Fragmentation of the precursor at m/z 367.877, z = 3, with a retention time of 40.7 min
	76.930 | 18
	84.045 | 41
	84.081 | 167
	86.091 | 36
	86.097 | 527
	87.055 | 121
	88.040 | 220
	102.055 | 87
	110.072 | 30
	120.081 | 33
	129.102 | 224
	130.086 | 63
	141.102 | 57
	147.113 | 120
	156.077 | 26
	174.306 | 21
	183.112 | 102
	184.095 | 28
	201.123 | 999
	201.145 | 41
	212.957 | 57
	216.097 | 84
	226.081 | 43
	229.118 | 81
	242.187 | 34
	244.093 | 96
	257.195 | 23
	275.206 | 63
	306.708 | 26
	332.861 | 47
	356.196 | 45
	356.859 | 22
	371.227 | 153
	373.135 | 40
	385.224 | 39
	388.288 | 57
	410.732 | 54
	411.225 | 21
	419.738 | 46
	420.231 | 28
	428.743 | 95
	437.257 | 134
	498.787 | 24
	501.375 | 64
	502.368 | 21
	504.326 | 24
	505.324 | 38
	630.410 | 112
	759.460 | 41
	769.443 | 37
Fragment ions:
ion	m/z
a(2)	201.123
imm. L/I	86.097
y(1)-H2O	129.102
a(1)	88.040
imm. K-NH3	84.081
y(6)-H2O^2	371.227
y(7)^2	437.257
imm. N	87.055
y(1)	147.113
y(5)	630.410
int. NE	244.093
y(7)-NH3^2	428.743
imm. E	102.055
int. NE-CO	216.097
b(2)	229.118
y(4)	501.375
y(1)-NH3	130.086
y(2)	275.206
y(3)	388.288
int. NE-H2O	226.081
imm. E-H2O	84.045
y(6)	759.460
int. NEE	373.135
int. LK	242.187
y(5)-H2O^2	306.708
y(2)-H2O	257.195
Candidate peptides: {"DLNEELLKK": "99%"}
Mods: none | Chemical formula: C48H84N12O17 | Share of listed intensity explained: 81% | Species: Bos taurus | Measured neutral mass: 1100.609 Da

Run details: Species: Bos taurus. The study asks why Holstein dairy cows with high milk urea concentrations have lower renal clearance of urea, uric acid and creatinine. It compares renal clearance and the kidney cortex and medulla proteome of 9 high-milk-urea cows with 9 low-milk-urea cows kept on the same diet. Sample conditions: strain: German Holstein; material: kidney cortex and medulla; medium: total mixed ration, 15% crude protein. Enzymatic digestion was performed using trypsin. Mass spectrometer used: Q Exactive HF.